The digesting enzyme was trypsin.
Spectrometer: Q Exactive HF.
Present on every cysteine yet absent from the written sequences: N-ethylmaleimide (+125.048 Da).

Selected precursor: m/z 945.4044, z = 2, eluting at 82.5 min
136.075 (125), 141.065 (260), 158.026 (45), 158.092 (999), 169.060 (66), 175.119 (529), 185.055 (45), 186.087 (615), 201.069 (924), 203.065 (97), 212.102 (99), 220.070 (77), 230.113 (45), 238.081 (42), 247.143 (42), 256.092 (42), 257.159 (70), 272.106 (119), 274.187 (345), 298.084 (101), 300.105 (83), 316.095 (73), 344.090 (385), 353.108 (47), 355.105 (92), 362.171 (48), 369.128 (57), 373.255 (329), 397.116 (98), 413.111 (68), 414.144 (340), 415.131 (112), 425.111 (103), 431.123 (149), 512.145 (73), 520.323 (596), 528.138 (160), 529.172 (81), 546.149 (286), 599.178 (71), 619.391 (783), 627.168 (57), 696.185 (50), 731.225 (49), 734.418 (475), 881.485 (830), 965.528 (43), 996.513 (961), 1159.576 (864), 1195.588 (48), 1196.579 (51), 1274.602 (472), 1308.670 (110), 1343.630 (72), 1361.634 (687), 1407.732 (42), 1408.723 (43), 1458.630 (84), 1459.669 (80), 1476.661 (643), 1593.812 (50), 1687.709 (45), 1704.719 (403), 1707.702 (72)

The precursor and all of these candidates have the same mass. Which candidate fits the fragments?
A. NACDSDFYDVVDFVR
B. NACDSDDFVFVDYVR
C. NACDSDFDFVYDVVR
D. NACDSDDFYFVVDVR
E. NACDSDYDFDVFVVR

E

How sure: 99%
Fragment matches: 136.075 is imm Y; 158.092 is a2; 169.060 is b2-NH3; 175.119 is y1; 185.055 is internal-DS-H2O; 186.087 is b2; 203.065 is internal-DS; 247.143 is internal-VF; 257.159 is y2-NH3; 274.187 is y2; 316.095 is internal-CD-CO; 344.090 is internal-CD; 362.171 is internal-FDV; 373.255 is y3; 397.116 is b3-NH3; 413.111 is internal-CDS-H2O; 414.144 is b3; 431.123 is internal-CDS; 512.145 is b4-NH3; 520.323 is y4; 529.172 is b4; 546.149 is internal-CDSD; 599.178 is b5-NH3; 619.391 is y5; 731.225 is b6; 734.418 is y6; 881.485 is y7; 996.513 is y8; 1159.576 is y9; 1274.602 is y10; 1343.630 is y11-H2O; 1361.634 is y11; 1476.661 is y12; 1704.719 is y13